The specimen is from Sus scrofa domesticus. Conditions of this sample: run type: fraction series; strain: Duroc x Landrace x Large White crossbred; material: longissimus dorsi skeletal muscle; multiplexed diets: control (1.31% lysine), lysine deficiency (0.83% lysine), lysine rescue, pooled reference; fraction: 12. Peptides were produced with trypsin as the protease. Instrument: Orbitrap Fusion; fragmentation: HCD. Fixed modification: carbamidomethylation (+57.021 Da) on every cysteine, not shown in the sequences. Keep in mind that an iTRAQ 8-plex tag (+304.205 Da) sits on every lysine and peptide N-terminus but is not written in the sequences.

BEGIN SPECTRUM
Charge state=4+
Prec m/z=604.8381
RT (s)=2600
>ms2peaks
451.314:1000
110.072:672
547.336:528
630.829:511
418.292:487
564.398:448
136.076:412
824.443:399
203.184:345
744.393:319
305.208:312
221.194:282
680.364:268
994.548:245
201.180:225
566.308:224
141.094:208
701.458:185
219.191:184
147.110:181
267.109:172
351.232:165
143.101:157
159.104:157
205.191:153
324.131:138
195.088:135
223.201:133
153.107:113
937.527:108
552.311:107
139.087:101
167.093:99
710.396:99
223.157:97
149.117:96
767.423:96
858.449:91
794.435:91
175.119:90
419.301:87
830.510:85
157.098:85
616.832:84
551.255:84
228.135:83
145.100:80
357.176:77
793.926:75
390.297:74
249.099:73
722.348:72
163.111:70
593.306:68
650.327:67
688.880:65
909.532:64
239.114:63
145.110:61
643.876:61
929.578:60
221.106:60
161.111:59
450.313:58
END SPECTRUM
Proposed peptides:
  IEYGGLGHEVQVEHIK, 99%
Modified residues: only the fixed ones
Molecular formula: C95[13C]14H174N28[15N]2O31
Calculated monoisotopic mass: 2415.3372 Da
Matched intensity: 65%
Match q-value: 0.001
Neutral mass: 2415.323 Da
Order taken from the database: none
Identified fragments: 451.314 [y1], 110.072 [imm(H)], 547.336 [b2], 630.829 [b9++], 418.292 [b1], 564.398 [y2], 136.076 [imm(Y)], 824.443 [b5], 744.393 [b11++], 680.364 [b10++], 994.548 [b7], 566.308 [b8++], 701.458 [y3], 267.109 [int HE], 351.232 [y3++], 324.131 [int GHE], 195.088 [int GH], 937.527 [b6], 167.093 [int GH-CO], 710.396 [b3], 767.423 [b4], 858.449 [b13++], 830.510 [y4], 228.135 [int VQ], 357.176 [int EVQ], 793.926 [b12++], 390.297 [a1], 249.099 [int HE-H2O], 909.532 [a6], 239.114 [int HE-CO], 929.578 [y5]